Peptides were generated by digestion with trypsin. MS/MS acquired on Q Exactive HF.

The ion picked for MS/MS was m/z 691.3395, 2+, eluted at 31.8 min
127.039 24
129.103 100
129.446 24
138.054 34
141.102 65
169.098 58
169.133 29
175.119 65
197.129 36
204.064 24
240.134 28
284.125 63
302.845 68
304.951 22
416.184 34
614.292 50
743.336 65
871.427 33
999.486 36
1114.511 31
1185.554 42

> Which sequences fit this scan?
1. VPADQKEFYER (almost certain, 99%)

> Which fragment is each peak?
int. PA-28 at 141.10 | int. PA at 169.10 | a2 at 169.13 | y1 at 175.12 | b2 at 197.13 | int. PAD at 284.13 | y4 at 614.29 | y5 at 743.34 | y6 at 871.43 | y7 at 999.49 | y8 at 1114.51 | y9 at 1185.55

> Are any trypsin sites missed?
1 found, after K6.

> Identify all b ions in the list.
b2.

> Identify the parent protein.
Probable mannosyl-oligosaccharide alpha-1,2-mannosidase 1B (mns1B, A1D1W1, Neosartorya fischeri), residues 376 to 386; number of other genes with the same peptide: 1.